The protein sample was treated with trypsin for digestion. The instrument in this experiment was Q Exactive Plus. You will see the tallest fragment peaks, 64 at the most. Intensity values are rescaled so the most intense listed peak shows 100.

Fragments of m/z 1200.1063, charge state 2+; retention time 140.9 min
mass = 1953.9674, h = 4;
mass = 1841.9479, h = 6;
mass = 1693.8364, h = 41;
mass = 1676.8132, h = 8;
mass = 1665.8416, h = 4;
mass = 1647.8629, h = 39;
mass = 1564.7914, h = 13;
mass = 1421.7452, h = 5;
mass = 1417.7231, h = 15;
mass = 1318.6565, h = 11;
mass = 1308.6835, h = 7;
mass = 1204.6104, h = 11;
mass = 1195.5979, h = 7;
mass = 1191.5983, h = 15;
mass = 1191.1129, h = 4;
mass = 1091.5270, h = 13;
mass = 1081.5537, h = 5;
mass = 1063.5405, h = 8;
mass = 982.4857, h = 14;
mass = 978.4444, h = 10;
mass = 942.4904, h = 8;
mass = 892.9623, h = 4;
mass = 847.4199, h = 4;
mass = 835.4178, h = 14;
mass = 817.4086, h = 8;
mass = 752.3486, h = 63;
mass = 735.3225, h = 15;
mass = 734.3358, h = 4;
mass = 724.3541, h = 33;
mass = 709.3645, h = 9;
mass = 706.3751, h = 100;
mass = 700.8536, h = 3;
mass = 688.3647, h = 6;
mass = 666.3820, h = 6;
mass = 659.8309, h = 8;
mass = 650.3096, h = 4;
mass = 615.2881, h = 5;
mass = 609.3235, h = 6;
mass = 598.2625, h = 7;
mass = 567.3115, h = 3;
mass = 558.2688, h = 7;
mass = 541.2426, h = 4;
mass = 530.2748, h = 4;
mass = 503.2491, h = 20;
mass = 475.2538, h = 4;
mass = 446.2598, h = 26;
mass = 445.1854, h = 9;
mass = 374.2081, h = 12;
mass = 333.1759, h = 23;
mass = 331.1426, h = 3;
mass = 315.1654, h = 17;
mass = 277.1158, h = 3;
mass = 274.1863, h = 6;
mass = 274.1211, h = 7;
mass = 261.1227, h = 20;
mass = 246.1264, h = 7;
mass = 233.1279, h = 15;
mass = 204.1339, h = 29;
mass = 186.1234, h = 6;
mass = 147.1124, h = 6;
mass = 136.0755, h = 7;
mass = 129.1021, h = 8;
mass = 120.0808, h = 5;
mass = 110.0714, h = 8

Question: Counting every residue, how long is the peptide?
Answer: 21 residues in total.

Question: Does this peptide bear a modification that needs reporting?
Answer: Yes, the peptide is modified: carbamidomethylation on C1.

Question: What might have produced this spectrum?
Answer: C(+57.02)LGNLGHPEILNVFEPYLEGK
Probability correct: 99%
Close rivals: none in contention

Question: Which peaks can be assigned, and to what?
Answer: 147.1124 is y1 +K | 204.1339 is y2 +G | 333.1759 is y3 +E | 446.2598 is y4 +L | 609.3235 is y5 +Y | 706.3751 is y6 +P | 835.4178 is y7 +E | 982.4857 is y8 +F | 1081.5537 is y9 +V | 1195.5979 is y10 +N | 1308.6835 is y11 +L | 1647.8629 is y14 +PEI | 892.9623 is y15++ +H | 1841.9479 is y16 +G | 1063.5405 is y19++ +GNL | 274.1211 is b2 +C(+57.02)L | 331.1426 is b3 +G | 445.1854 is b4 +N | 558.2688 is b5 +L | 615.2881 is b6 +G | 752.3486 is b7 +H | 978.4444 is b9 +PE | 1091.5270 is b10 +I | 1204.6104 is b11 +L | 1318.6565 is b12 +N | 659.8309 is b12++ | 1417.7231 is b13 +V | 709.3645 is b13++ | 1564.7914 is b14 +F | 1693.8364 is b15 +E | 847.4199 is b15++ | 129.1021 is y1-H2O | 186.1234 is y2-H2O | 315.1654 is y3-H2O | 688.3647 is y6-H2O | 817.4086 is y7-H2O | 541.2426 is b5-NH3 | 598.2625 is b6-NH3 | 734.3358 is b7-H2O | 735.3225 is b7-NH3 | 700.8536 is b13-NH3++ | 1676.8132 is b15-NH3 | 246.1264 is a2 | 530.2748 is a5 | 724.3541 is a7 | 1665.8416 is a15 | 1191.5983 is p-NH3++ | 233.1279 is internal-PY-CO | 261.1227 is internal-PY | 277.1158 is internal-FE | 374.2081 is internal-PYL | 503.2491 is internal-EPYL | 567.3115 is internal-PEILN | 666.3820 is internal-PEILNV | 110.0714 is imm. H | 120.0808 is imm. F | 136.0755 is imm. Y

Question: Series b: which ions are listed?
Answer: b2, b3, b4, b5, b6, b7, b9, b10, b11, b12, b13, b14 and b15.